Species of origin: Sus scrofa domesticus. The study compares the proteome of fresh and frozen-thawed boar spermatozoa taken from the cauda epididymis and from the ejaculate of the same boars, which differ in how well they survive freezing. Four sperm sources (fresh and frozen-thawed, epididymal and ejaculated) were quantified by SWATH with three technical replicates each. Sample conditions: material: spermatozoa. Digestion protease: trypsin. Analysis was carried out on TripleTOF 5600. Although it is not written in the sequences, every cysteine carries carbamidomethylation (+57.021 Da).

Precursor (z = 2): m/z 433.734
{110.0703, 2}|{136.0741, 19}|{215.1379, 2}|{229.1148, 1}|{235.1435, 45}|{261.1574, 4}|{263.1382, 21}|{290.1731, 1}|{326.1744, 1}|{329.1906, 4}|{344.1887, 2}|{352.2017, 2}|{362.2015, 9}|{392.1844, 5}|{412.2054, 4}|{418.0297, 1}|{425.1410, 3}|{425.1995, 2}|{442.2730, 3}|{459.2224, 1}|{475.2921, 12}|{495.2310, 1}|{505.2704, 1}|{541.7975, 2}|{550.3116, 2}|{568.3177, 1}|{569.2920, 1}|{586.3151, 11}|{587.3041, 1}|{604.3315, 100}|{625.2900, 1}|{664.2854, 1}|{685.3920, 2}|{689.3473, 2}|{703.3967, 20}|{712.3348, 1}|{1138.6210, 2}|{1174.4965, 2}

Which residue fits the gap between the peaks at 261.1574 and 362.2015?
Gap of 101.0441 observed, consistent with residue mass 101.0477 for threonine (T).

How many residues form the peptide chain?
Residue count: 7.

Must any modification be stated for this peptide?
No.

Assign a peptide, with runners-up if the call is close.
YVELTNK
Assignment confidence: confident

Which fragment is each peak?
136.0741 is imm(Y) | 215.1379 is int. LT | 235.1435 is a2 | 261.1574 is y2 | 263.1382 is b2 | 344.1887 is y3-H2O | 352.2017 is y6++ | 362.2015 is y3 | 392.1844 is b3 | 475.2921 is y4 | 505.2704 is b4 | 586.3151 is y5-H2O | 587.3041 is y5-NH3 | 604.3315 is y5 | 685.3920 is y6-H2O | 703.3967 is y6

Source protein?
Angiotensin-converting enzyme (ACE, F1RRW5), residues 808 to 814; number of other genes with the same peptide: 8.